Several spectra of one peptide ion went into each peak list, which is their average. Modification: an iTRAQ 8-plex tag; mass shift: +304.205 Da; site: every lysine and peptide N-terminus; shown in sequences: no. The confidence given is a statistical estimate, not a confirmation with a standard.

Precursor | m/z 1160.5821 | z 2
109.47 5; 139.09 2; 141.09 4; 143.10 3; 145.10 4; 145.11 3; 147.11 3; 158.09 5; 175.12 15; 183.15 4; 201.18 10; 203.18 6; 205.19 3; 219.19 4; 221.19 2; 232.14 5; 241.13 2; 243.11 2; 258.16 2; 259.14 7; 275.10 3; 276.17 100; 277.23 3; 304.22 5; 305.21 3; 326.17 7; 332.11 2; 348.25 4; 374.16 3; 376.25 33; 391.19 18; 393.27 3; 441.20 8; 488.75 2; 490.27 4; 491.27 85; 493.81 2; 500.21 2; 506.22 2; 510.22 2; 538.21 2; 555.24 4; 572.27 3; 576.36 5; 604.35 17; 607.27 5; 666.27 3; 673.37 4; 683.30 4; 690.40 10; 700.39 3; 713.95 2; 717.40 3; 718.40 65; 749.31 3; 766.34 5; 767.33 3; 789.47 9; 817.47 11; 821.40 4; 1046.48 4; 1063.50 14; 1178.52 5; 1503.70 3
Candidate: ADLNVPLDDNQTITDDTR
Match probability: 99%
Intensity explained: 80%
Protein match: Phosphoglycerate kinase 1, chloroplastic (PGK1, Q9LD57)
Protein positions: 99-116
Stretches of unproven order: P6-D8, N10-Q11, T12-I13
Fragment assignments:
109.47 5 none; 139.09 2 none; 141.09 4 none; 143.10 3 none; 145.10 4 none; 145.11 3 none; 147.11 3 none; 158.09 5 y1-NH3; 175.12 15 y1; 183.15 4 none; 201.18 10 none; 203.18 6 none; 205.19 3 none; 219.19 4 none; 221.19 2 none; 232.14 5 none; 241.13 2 none; 243.11 2 internal NQ; 258.16 2 y2-H2O; 259.14 7 y2-NH3; 275.10 3 none; 276.17 100 y2; 277.23 3 none; 304.22 5 none; 305.21 3 whole tag; 326.17 7 internal PLD; 332.11 2 internal TDD; 348.25 4 a1; 374.16 3 y3-NH3; 376.25 33 b1; 391.19 18 y3; 393.27 3 none; 441.20 8 internal PLDD; 488.75 2 none; 490.27 4 none; 491.27 85 b2; 493.81 2 none; 500.21 2 none; 506.22 2 y4; 510.22 2 none; 538.21 2 none; 555.24 4 internal PLDDN; 572.27 3 none; 576.36 5 a3; 604.35 17 b3; 607.27 5 y5; 666.27 3 none; 673.37 4 none; 683.30 4 internal PLDDNQ; 690.40 10 a4; 700.39 3 b4-H2O; 713.95 2 none; 717.40 3 none; 718.40 65 b4; 749.31 3 none; 766.34 5 none; 767.33 3 none; 789.47 9 a5; 817.47 11 b5; 821.40 4 y7; 1046.48 4 y9-NH3; 1063.50 14 y9; 1178.52 5 y10; 1503.70 3 y13

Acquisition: The sample was prepared from Arabidopsis thaliana. Ion dissociation was performed by HCD.